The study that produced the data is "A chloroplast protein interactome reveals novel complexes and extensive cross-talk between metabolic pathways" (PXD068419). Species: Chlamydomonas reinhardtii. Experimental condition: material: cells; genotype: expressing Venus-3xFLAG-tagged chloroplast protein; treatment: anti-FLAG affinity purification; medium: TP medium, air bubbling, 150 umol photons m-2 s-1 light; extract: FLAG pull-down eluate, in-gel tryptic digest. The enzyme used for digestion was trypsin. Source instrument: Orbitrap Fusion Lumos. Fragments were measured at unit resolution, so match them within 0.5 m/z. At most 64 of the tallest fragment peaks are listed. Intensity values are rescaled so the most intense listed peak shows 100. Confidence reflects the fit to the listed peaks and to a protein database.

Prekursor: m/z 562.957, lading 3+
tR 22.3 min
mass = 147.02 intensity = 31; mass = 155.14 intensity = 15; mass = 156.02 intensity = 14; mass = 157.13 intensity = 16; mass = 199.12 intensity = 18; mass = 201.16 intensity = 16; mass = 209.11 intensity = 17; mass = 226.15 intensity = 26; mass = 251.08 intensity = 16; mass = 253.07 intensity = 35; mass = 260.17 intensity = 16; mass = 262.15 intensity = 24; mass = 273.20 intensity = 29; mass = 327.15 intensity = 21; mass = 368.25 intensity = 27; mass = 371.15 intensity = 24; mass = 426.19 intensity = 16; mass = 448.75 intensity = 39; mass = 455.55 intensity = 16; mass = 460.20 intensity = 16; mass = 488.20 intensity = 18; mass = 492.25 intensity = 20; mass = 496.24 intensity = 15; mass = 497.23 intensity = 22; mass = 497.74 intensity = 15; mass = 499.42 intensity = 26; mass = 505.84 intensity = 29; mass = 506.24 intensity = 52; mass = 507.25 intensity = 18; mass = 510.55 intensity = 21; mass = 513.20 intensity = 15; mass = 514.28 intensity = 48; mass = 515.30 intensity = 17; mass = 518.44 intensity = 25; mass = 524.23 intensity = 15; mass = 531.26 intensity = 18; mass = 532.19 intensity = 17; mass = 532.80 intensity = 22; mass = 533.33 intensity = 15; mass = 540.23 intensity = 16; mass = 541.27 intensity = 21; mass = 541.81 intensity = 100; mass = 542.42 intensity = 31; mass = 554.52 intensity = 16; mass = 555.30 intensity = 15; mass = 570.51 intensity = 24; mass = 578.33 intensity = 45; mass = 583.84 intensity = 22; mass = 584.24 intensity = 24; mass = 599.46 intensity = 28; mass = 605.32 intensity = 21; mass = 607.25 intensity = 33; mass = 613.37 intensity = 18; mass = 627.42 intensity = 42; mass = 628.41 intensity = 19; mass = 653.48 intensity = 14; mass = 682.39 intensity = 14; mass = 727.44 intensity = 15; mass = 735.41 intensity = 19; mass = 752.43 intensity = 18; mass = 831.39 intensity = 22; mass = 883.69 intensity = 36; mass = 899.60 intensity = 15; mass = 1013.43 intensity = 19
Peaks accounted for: y1 +K 147.02 | y2 +I 260.17 | y5 +GM[Oxidation]N 578.33 | b3 +RVD 371.15 | b4 +K 499.42 | b5 +A 570.51 | b6 +G 627.42 | b9^2 +PGD 448.75 | b10^2 +N 506.24 | b12^2 +VG 584.24 | b15^3 +M[Oxidation]NI 514.28 | b6 13C 628.41
Best candidate: RVDKAGPGDNVGM[Oxidation]NIK
Est. probability: 0.99
Modified residues: oxidation on M13
Chemical formula: C69H119N23O24S
Calculated mass: 1685.8519 Da
Bond coverage: 10 of 15
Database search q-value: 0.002
Order not shown by the fragments: R1-D3, P7-D9, M13-N14